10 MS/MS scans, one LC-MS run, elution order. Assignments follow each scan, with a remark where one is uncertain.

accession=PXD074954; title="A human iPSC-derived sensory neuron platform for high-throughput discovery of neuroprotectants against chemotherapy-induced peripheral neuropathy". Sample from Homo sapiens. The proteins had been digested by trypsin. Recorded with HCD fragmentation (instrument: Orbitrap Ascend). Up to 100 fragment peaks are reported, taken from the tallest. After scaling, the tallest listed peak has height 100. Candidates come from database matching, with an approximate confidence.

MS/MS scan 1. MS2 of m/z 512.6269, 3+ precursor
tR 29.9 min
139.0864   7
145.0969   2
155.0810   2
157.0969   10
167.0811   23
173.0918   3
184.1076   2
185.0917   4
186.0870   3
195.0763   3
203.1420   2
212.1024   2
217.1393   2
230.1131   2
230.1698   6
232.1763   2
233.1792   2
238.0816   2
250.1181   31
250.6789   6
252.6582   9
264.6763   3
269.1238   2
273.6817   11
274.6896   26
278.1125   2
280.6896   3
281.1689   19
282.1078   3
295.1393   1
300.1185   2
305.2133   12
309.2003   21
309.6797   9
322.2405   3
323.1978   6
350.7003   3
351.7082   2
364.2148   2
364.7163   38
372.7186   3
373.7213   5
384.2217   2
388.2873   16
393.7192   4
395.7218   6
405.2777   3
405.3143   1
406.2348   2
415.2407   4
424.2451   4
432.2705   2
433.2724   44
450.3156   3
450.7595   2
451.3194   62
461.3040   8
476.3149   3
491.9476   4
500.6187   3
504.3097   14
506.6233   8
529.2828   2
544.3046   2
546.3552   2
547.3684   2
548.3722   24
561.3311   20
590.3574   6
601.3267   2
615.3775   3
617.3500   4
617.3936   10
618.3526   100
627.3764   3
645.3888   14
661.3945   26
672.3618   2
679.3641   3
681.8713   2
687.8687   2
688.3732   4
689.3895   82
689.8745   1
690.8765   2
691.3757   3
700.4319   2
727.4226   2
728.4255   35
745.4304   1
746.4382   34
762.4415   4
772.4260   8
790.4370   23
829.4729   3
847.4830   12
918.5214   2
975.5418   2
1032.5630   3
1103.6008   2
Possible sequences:
1) (tmtpro)-QAGGATES(-h2o)PK(tmtpro)	0.90
Backbone bonds with an ion: 9 of 9 | Observed mass: 1534.859 Da
Ion assignments: 451.3194 is y1 | 548.3722 is y2 | 274.6896 is y2(2+) | 617.3936 is y3 | 309.2003 is y3(2+) | 746.4382 is y4 | 373.7213 is y4(2+) | 847.4830 is y5 | 424.2451 is y5(2+) | 918.5214 is y6 | 975.5418 is y7 | 1032.5630 is y8 | 1103.6008 is y9 | 433.2724 is b1 | 504.3097 is b2 | 561.3311 is b3 | 618.3526 is b4 | 689.3895 is b5 | 790.4370 is b6 | 728.4255 is y4-H2O | 364.7163 is y4-H2O(2+) | 829.4729 is y5-H2O | 415.2407 is y5-H2O(2+) | 450.7595 is y6-H2O(2+) | 544.3046 is b3-NH3 | 601.3267 is b4-NH3 | 672.3618 is b5-NH3 | 772.4260 is b6-H2O | 405.2777 is a1 | 476.3149 is a2 | 590.3574 is a4 | 661.3945 is a5 | 762.4415 is a6 | 506.6233 is parent-H2O(3+) | 139.0864 is internal S(-h2o)P-CO | 145.0969 is internal AT-CO | 155.0810 is internal AT-H2O | 167.0811 is internal S(-h2o)P | 173.0918 is internal AT | 186.0870 is internal AGG | 212.1024 is internal GAT-H2O | 230.1131 is internal GAT | 282.1078 is internal TES(-h2o)-H2O | 300.1185 is internal TES(-h2o) | 305.2133 is tag ion

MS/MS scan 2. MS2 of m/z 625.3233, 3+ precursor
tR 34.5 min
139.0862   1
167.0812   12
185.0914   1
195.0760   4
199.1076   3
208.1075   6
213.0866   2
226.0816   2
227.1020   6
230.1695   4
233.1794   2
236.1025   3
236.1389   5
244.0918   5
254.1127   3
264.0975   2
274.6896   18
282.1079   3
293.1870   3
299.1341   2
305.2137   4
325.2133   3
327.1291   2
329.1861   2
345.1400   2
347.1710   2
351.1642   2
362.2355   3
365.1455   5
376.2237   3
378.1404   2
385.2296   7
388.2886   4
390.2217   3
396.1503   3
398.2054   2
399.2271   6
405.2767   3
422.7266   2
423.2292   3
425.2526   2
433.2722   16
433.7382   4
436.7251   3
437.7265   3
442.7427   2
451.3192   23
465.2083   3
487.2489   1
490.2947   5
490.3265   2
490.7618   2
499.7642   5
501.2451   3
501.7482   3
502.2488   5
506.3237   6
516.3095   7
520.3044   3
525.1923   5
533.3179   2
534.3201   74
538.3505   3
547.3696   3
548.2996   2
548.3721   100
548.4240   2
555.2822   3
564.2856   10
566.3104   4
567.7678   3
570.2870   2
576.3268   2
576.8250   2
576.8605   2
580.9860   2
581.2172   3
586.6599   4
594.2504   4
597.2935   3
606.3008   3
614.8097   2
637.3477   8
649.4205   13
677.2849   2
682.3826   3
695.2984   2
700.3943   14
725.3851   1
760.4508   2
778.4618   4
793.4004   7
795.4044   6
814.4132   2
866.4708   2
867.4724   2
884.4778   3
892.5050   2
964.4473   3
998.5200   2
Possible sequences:
1) (tmtpro)-GATPS(ph)PSNETPK(tmtpro)	0.98
Backbone bonds with an ion: 8 of 11 | Observed mass: 1872.948 Da
Ion assignments: 451.3192 is y1 | 548.3721 is y2 | 274.6896 is y2(2+) | 649.4205 is y3 | 325.2133 is y3(2+) | 778.4618 is y4 | 892.5050 is y5 | 362.2355 is b1 | 433.2722 is b2 | 534.3201 is b3 | 760.4508 is y4-H2O | 516.3095 is b3-H2O | 700.3943 is b5-H3PO4 | 884.4778 is b7-H3PO4 | 964.4473 is b7-H2O | 998.5200 is b8-H3PO4 | 405.2767 is a2 | 506.3237 is a3 | 167.0812 is internal PS-H2O | 185.0914 is internal PS | 199.1076 is internal TP | 226.0816 is internal NE-H2O | 244.0918 is internal NE | 299.1341 is internal PSN | 327.1291 is internal NET-H2O | 345.1400 is internal NET | 305.2137 is tag ion

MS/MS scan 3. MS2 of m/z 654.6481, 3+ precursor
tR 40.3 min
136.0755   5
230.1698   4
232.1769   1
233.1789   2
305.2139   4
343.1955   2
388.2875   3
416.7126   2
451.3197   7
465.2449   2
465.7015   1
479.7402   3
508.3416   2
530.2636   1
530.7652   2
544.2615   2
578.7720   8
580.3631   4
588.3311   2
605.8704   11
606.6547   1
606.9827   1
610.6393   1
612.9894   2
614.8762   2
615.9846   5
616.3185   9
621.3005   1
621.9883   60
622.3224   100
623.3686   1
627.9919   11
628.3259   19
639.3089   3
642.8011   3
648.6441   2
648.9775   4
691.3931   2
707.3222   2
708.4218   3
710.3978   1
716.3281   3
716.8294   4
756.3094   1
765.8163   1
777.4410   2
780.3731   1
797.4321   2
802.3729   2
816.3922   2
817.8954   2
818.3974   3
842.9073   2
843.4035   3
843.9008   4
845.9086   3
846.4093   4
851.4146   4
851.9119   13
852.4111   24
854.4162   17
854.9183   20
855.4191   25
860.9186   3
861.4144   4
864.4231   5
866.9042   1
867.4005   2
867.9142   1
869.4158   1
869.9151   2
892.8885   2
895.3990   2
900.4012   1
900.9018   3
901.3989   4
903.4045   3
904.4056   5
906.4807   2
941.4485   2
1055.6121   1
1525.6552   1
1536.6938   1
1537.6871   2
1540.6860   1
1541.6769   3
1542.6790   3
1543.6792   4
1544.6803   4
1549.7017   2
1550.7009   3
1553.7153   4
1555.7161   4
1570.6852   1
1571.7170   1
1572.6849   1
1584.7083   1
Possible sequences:
1) (tmtpro)-C(cam)SSYRES(ph)QEK(tmtpro)	0.98
Backbone bonds with an ion: 8 of 9 | Observed mass: 1960.922 Da
Ion assignments: 451.3197 is y1 | 580.3631 is y2 | 708.4218 is y3 | 465.2449 is b1 | 639.3089 is b3 | 802.3729 is b4 | 479.7402 is b5(2+) | 544.2615 is b6(2+) | 756.3094 is b9(2+) | 691.3931 is y3-NH3 | 777.4410 is y4-H3PO4 | 906.4807 is y5-H3PO4 | 621.3005 is b3-H2O | 941.4485 is b5-NH3 | 578.7720 is b7-H3PO4(2+) | 642.8011 is b8-H3PO4(2+) | 707.3222 is b9-H3PO4(2+) | 621.9883 is parent-H3PO4(3+) | 648.6441 is parent-H2O(3+) | 648.9775 is parent-NH3(3+) | 136.0755 is immonium Y | 305.2139 is tag ion | 622.3224 is parent-H3PO4(3+)+i

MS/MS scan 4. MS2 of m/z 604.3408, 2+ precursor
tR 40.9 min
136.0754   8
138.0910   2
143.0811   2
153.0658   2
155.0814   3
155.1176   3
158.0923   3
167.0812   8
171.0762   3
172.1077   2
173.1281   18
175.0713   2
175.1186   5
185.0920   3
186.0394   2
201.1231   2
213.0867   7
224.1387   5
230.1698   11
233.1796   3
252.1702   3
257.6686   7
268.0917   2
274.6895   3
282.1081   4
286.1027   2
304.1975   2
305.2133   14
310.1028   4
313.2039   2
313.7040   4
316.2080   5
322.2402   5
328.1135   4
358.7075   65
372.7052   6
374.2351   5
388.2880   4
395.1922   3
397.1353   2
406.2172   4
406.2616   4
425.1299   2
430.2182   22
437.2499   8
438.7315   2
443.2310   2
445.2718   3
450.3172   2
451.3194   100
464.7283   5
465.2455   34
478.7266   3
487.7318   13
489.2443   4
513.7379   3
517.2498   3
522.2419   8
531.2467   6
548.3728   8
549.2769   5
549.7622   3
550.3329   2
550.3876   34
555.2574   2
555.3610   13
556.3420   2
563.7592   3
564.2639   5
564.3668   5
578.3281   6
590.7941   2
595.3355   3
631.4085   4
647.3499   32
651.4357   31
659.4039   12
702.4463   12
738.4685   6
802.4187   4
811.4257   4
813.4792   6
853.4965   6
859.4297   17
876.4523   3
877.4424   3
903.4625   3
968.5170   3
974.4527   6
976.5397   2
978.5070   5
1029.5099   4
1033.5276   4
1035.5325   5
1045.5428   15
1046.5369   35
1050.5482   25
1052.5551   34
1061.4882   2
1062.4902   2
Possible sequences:
1) (tmtpro)-TAS(-h2o)LPGYGR	0.40
Observed mass: 1206.667 Da
Ion assignments: 175.1186 is y1 | 549.2769 is y5 | 802.4187 is y8 | 406.2616 is b1 | 659.4039 is b4 | 813.4792 is b6 | 976.5397 is b7 | 158.0923 is y1-NH3 | 631.4085 is a4 | 595.3355 is parent-H2O(2+) | 136.0754 is immonium Y | 305.2133 is tag ion

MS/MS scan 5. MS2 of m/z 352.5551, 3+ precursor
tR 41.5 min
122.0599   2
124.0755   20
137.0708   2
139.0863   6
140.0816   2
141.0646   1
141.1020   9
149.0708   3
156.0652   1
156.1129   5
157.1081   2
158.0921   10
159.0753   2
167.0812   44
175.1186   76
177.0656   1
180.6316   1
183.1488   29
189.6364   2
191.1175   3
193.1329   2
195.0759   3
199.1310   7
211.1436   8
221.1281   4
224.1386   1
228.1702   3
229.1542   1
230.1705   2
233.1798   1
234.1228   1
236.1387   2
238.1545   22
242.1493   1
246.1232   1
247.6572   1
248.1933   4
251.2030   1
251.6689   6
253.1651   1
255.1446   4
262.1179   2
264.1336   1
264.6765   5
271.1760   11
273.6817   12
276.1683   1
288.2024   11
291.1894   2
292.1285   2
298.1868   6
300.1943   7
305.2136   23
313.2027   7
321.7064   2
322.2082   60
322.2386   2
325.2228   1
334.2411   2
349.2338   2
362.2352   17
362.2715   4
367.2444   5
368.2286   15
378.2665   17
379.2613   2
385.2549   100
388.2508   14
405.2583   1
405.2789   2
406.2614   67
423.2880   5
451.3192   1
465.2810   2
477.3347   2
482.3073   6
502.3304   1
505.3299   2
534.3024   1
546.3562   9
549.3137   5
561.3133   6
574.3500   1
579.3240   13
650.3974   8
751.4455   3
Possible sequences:
1) (tmtpro)-TVS(-h2o)PPIR	0.90
Backbone bonds with an ion: 6 of 6 | Observed mass: 1054.643 Da
Ion assignments: 175.1186 is y1 | 288.2024 is y2 | 385.2549 is y3 | 193.1329 is y3(2+) | 482.3073 is y4 | 276.1683 is y5(2+) | 650.3974 is y6 | 406.2614 is b1 | 505.3299 is b2 | 574.3500 is b3 | 157.1081 is y1-H2O | 158.0921 is y1-NH3 | 271.1760 is y2-NH3 | 367.2444 is y3-H2O | 368.2286 is y3-NH3 | 465.2810 is y4-NH3 | 534.3024 is y5-NH3 | 378.2665 is a1 | 477.3347 is a2 | 546.3562 is a3 | 139.0863 is internal S(-h2o)P-CO | 149.0708 is internal S(-h2o)P-H2O | 167.0812 is internal S(-h2o)P | 183.1488 is internal PI-CO | 211.1436 is internal PI | 246.1232 is internal S(-h2o)PP-H2O | 264.1336 is internal S(-h2o)PP | 305.2136 is tag ion

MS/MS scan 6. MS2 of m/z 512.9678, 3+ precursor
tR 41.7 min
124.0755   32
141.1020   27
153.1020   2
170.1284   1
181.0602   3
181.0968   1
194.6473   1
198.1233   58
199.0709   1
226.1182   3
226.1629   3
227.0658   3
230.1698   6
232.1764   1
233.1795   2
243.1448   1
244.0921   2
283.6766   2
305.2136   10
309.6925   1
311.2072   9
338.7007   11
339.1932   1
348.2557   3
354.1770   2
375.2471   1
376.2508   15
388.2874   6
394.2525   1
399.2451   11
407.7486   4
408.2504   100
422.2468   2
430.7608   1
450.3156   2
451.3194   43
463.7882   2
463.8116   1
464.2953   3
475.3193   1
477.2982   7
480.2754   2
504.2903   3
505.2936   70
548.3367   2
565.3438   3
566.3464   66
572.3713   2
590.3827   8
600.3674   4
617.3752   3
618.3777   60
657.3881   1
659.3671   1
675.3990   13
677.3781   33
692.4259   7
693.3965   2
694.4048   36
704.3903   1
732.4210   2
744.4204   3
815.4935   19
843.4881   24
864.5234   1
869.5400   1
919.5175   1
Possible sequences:
1) (tmtpro)-AELGS(-h2o)VQDK(tmtpro)	0.85
Backbone bonds with an ion: 8 of 8 | Observed mass: 1535.882 Da
Ion assignments: 451.3194 is y1 | 226.1629 is y1(2+) | 566.3464 is y2 | 283.6766 is y2(2+) | 694.4048 is y3 | 919.5175 is y6 | 376.2508 is b1 | 505.2936 is b2 | 618.3777 is b3 | 675.3990 is b4 | 744.4204 is b5 | 843.4881 is b6 | 548.3367 is y2-H2O | 677.3781 is y3-NH3 | 338.7007 is y3-H2O(2+) | 339.1932 is y3-NH3(2+) | 600.3674 is b3-H2O | 657.3881 is b4-H2O | 348.2557 is a1 | 477.2982 is a2 | 590.3827 is a3 | 815.4935 is a6 | 226.1182 is internal GS(-h2o)V | 244.0921 is internal QD | 354.1770 is internal GS(-h2o)VQ | 305.2136 is tag ion

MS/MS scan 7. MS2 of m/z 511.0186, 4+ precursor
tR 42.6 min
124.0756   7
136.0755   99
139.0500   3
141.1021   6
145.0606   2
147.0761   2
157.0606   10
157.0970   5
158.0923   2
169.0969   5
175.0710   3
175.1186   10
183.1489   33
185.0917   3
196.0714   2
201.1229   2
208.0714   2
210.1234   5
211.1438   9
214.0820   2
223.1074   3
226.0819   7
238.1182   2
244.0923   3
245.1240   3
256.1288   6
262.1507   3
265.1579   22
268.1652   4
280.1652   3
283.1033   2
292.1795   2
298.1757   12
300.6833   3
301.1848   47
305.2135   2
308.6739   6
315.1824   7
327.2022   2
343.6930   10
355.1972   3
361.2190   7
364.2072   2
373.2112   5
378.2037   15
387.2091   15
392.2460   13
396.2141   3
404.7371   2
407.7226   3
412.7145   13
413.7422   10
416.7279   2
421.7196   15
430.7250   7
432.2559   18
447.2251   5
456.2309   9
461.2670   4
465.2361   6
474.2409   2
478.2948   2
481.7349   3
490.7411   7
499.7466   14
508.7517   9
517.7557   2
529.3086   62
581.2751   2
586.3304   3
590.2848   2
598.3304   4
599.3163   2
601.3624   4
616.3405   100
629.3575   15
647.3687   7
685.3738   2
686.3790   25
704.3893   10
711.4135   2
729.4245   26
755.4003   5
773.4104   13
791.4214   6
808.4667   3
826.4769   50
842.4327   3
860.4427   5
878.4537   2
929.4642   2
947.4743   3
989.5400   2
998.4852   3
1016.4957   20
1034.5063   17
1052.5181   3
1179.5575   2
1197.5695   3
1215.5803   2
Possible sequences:
1) (tmtpro)-SS(-h2o)SVGSSSSYPISPAVSR	0.50
2) (tmtpro)-SSS(-h2o)VGSSSSYPISPAVSR	0.35
Positional isomers that this scan does not fully resolve.
Observed mass: 2040.045 Da
Ion assignments (best match): 175.1186 is y1 | 262.1507 is y2 | 361.2190 is y3 | 432.2559 is y4 | 529.3086 is y5 | 265.1579 is y5(2+) | 616.3405 is y6 | 308.6739 is y6(2+) | 729.4245 is y7 | 826.4769 is y8 | 413.7422 is y8(2+) | 989.5400 is y9 | 392.2460 is b1 | 461.2670 is b2 | 647.3687 is b4 | 704.3893 is b5 | 791.4214 is b6 | 878.4537 is b7 | 1052.5181 is b9 | 1215.5803 is b10 | 158.0923 is y1-NH3 | 245.1240 is y2-NH3 | 598.3304 is y6-H2O | 599.3163 is y6-NH3 | 711.4135 is y7-H2O | 808.4667 is y8-H2O | 404.7371 is y8-H2O(2+) | 629.3575 is b4-H2O | 686.3790 is b5-H2O | 773.4104 is b6-H2O | 860.4427 is b7-H2O | 947.4743 is b8-H2O | 1034.5063 is b9-H2O | 1197.5695 is b10-H2O | 139.0500 is internal S(-h2o)S-H2O | 141.1021 is internal PA-CO | 145.0606 is internal GS | 147.0761 is internal SS-CO | 157.0606 is internal S(-h2o)S | 157.0970 is internal VG | 169.0969 is internal PA | 175.0710 is internal SS | 183.1489 is internal PI-CO | 185.0917 is internal SP | 201.1229 is internal IS | 211.1438 is internal PI | 238.1182 is internal S(-h2o)SV-H2O | 256.1288 is internal S(-h2o)SV | 268.1652 is internal PAV | 280.1652 is internal PIS-H2O | 298.1757 is internal PIS | 355.1972 is internal SPAV | 136.0755 is immonium Y | 305.2135 is tag ion

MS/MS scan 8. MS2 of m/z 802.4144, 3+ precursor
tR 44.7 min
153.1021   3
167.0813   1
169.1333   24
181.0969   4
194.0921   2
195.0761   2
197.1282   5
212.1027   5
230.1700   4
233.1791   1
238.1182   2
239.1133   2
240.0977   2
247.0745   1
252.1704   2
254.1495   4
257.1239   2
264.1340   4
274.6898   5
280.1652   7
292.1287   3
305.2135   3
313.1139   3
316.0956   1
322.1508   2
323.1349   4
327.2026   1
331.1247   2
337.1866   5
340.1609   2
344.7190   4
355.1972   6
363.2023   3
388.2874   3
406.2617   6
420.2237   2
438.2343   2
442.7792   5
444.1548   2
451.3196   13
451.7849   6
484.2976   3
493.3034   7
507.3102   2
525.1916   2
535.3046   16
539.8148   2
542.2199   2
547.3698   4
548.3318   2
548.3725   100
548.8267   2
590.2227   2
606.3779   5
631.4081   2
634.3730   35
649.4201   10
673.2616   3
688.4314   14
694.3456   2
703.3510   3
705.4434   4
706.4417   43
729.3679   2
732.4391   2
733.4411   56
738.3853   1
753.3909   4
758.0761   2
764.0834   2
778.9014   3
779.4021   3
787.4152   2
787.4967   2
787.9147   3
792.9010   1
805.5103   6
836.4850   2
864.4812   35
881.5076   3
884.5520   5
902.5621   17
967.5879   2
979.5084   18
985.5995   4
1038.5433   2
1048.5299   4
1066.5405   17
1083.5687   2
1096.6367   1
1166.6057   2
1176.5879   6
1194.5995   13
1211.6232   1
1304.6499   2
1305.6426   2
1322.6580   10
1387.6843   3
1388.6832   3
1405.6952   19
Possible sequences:
1) (tmtpro)-TEVVMN(deam)SQQT(ph)PVGTPK(tmtpro)	0.90
Backbone bonds with an ion: 15 of 15 | Observed mass: 2404.221 Da
Ion assignments: 451.3196 is y1 | 548.3725 is y2 | 274.6898 is y2(2+) | 649.4201 is y3 | 706.4417 is y4 | 805.5103 is y5 | 902.5621 is y6 | 451.7849 is y6(2+) | 1083.5687 is y7 | 406.2617 is b1 | 535.3046 is b2 | 634.3730 is b3 | 733.4411 is b4 | 864.4812 is b5 | 979.5084 is b6 | 1066.5405 is b7 | 1194.5995 is b8 | 1322.6580 is b9 | 631.4081 is y3-H2O | 688.4314 is y4-H2O | 344.7190 is y4-H2O(2+) | 787.4967 is y5-H2O | 884.5520 is y6-H2O | 442.7792 is y6-H2O(2+) | 985.5995 is y7-H3PO4 | 493.3034 is y7-H3PO4(2+) | 787.9147 is y12-H3PO4(2+) | 1048.5299 is b7-H2O | 1176.5879 is b8-H2O | 1304.6499 is b9-H2O | 1305.6426 is b9-NH3 | 1405.6952 is b10-H3PO4 | 507.3102 is a2 | 606.3779 is a3 | 705.4434 is a4 | 836.4850 is a5 | 1038.5433 is a7 | 1166.6057 is a8 | 169.1333 is internal PV-CO | 197.1282 is internal PV | 247.0745 is internal MN(deam) | 254.1495 is internal PVG | 257.1239 is internal QQ | 313.1139 is internal N(deam)SQ-H2O | 331.1247 is internal N(deam)SQ | 355.1972 is internal PVGT | 305.2135 is tag ion

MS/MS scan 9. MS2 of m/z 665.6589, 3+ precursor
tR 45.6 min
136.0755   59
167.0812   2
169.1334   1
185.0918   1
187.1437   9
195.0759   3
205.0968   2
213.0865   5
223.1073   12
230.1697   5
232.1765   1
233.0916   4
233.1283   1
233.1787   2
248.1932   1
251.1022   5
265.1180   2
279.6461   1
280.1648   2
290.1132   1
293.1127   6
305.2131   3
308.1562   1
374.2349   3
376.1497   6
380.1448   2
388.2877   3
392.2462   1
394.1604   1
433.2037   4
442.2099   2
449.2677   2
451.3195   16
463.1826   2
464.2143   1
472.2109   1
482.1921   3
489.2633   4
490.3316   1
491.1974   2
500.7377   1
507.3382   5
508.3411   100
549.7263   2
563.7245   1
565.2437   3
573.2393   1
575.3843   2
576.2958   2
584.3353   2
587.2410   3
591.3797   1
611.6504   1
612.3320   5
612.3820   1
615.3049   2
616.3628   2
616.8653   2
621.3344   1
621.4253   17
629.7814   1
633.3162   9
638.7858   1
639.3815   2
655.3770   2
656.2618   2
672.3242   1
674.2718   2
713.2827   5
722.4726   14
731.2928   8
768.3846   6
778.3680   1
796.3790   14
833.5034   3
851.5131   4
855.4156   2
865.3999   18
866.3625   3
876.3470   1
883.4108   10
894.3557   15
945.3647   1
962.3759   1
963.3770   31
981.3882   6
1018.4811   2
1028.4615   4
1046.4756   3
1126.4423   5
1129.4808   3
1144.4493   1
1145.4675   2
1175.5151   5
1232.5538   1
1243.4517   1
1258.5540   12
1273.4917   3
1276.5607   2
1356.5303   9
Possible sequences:
1) (tmtpro)-S(ph)DSGYSYETIGK(tmtpro)	0.99
Backbone bonds with an ion: 11 of 11 | Observed mass: 1993.955 Da
Ion assignments: 451.3195 is y1 | 508.3411 is y2 | 621.4253 is y3 | 722.4726 is y4 | 851.5131 is y5 | 472.2109 is b1 | 587.2410 is b2 | 674.2718 is b3 | 731.2928 is b4 | 894.3557 is b5 | 981.3882 is b6 | 1144.4493 is b7 | 1273.4917 is b8 | 490.3316 is y2-H2O | 833.5034 is y5-H2O | 489.2633 is b2-H3PO4 | 576.2958 is b3-H3PO4 | 656.2618 is b3-H2O | 633.3162 is b4-H3PO4 | 713.2827 is b4-H2O | 796.3790 is b5-H3PO4 | 876.3470 is b5-H2O | 883.4108 is b6-H3PO4 | 963.3770 is b6-H2O | 1046.4756 is b7-H3PO4 | 1126.4423 is b7-H2O | 1175.5151 is b8-H3PO4 | 1276.5607 is b9-H3PO4 | 1356.5303 is b9-H2O | 866.3625 is a5 | 223.1073 is internal YS-CO | 233.0916 is internal YS-H2O | 251.1022 is internal YS | 265.1180 is internal YE-CO | 293.1127 is internal YE | 376.1497 is internal YET-H2O | 380.1448 is internal SYE | 394.1604 is internal YET | 136.0755 is immonium Y | 305.2131 is tag ion

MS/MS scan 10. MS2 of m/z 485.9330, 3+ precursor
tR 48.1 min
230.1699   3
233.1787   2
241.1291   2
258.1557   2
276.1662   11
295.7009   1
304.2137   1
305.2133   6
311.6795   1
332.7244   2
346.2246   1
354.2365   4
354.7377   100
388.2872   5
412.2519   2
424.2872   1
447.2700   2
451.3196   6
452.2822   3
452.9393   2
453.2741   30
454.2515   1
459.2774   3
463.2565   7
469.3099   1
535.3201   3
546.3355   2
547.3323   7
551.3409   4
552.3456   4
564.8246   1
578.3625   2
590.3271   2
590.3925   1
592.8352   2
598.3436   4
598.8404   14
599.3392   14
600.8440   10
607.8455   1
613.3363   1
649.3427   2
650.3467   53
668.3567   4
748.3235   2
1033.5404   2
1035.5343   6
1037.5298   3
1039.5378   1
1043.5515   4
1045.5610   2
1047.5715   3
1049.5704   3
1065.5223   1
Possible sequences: no confident match
Observed mass: 1454.777 Da